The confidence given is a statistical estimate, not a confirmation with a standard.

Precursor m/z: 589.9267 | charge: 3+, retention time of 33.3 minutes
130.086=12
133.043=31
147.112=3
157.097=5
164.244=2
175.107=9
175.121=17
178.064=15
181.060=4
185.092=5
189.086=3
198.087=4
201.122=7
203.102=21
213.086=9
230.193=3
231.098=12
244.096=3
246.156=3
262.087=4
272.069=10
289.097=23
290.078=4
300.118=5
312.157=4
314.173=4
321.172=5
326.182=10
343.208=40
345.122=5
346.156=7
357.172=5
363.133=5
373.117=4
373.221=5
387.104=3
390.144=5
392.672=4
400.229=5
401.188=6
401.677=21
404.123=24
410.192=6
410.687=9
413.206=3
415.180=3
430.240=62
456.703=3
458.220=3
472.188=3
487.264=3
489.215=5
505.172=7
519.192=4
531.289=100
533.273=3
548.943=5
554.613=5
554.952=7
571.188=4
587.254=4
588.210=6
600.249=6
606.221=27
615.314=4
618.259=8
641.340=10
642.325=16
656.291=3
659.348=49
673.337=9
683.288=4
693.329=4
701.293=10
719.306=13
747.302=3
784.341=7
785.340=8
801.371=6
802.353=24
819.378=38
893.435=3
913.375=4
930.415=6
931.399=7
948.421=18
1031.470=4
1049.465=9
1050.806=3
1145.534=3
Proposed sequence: TTC[+57.0215]QDITEC[+57.0215]QTSPAR (confident)
Modifications: carbamidomethylation on C3 and carbamidomethylation on C9
Elemental formula: C68H114N22O29S2
Calculated mass: 1766.7563 Da
Mass error: +1.1 ppm
Intensity explained: 70%
Bonds covered: 12 of 14
From protein: Fibulin-2 (Fbln2, P37889)
Location: 1108-1122
Organism: Mus musculus
Order not fixed by the main ion series: Q4-D5
Annotated peaks: 133.043: immonium C(cam), 175.107: a2, 175.121: y1, 185.092: b2-H2O, 189.086: TS internal, 203.102: b2, 213.086: TE-H2O internal, 231.098: TE internal, 246.156: y2, 262.087: TC[+57.0215] internal, 289.097: C[+57.0215]Q internal, 321.172: y6-H2O++, 326.182: y3-NH3, 343.208: y3, 345.122: b3-H2O, 363.133: b3, 390.144: TC[+57.0215]Q internal, 401.188: y7-H2O++, 401.677: y7-NH3++, 404.123: C[+57.0215]QD internal, 410.192: y7++, 430.240: y4, 505.172: TC[+57.0215]QD internal, 531.289: y5, 588.210: b5-H2O, 606.221: b5, 641.340: y6-H2O, 642.325: y6-NH3, 659.348: y6, 701.293: b6-H2O, 719.306: b6, 801.371: y7-H2O, 819.378: y7, 930.415: y8-H2O, 948.421: y8, 1049.465: y9, 1145.534: y10-NH3

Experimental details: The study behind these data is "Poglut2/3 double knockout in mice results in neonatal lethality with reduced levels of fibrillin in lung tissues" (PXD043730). The sample comes from Mus musculus. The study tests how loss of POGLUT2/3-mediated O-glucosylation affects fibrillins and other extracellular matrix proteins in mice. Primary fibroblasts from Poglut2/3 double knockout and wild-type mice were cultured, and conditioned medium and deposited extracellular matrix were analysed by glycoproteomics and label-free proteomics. Protein digestion was performed with trypsin. Data were collected with HCD fragmentation on Q Exactive.